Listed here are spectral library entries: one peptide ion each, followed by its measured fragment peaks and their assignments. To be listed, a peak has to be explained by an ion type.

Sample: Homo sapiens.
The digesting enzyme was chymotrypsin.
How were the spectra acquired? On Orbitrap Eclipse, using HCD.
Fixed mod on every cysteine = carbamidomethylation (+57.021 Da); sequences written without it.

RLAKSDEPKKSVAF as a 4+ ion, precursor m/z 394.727
(120.080 100.0) <imm(F)>;
(166.086 59.1) <y1>;
(269.678 8.6) <b5-H2O 2+>;
(270.192 13.4) <b2>;
(278.677 8.6) <b5 2+>;
(313.234 18.8) <a3>;
(336.195 12.4) <y3>;
(341.230 28.3) <b3>;
(414.233 10.8) <b11 3+>;
(440.237 7.7) <b8-H2O 2+>;
(469.324 14.0) <b4>;
(611.385 8.3) <PKKSVA internal>;
(671.384 21.3) <b6>;
(800.428 11.8) <b7>
Match probability: 99%